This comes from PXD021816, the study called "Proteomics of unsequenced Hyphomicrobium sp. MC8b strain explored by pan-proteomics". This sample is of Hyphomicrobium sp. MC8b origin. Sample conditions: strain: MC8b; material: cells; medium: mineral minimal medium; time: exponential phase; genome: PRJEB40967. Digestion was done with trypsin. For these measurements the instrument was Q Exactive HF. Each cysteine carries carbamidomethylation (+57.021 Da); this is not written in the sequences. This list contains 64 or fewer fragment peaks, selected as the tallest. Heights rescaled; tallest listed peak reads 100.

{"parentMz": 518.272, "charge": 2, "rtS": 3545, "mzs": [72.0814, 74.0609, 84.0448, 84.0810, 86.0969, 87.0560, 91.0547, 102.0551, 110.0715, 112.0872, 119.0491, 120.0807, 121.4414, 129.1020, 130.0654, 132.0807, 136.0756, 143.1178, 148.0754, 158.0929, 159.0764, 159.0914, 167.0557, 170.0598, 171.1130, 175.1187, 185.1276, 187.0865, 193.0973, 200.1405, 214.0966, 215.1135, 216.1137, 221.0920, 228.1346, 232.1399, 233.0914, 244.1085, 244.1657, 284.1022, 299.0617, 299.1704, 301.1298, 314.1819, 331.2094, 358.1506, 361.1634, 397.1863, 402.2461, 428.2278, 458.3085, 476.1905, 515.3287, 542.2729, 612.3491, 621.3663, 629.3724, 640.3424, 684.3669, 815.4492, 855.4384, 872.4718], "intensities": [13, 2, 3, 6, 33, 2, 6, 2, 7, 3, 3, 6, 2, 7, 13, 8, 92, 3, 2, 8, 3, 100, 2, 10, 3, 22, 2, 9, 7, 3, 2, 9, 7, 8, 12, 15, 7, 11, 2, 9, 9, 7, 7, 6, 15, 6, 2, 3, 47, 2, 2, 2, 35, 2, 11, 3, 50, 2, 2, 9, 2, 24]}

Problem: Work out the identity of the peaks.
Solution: 175.12 (y1 +R), 232.14 (y2 +G), 331.21 (y3 +V), 402.25 (y4 +A), 515.33 (y5 +L), 629.37 (y6 +N), 815.45 (y7 +W), 872.47 (y8 +G), 221.09 (b2 +YG), 158.09 (y1-NH3), 215.11 (y2-NH3), 314.18 (y3-NH3), 612.35 (y6-NH3), 855.44 (y8-NH3), 428.23 (y8-NH3 2+), 193.10 (a2), 143.12 (int(AV-CO)), 171.11 (int(AV)), 185.13 (int(LA)), 200.14 (int(NL-CO)), 216.11 (int(GW-CO)), 228.13 (int(NL)), 244.11 (int(GW)), 299.17 (int(NLA)), 301.13 (int(WN)), 358.15 (int(GWN)), 72.08 (Imm-V), 86.10 (Imm-L/I), 87.06 (Imm-N), 112.09 (Imm-R-NH3), 136.08 (Imm-Y), 159.09 (Imm-W)

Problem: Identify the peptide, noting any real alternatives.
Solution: YGWNLAVGR [99%]

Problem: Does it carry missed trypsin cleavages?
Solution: The peptide contains none.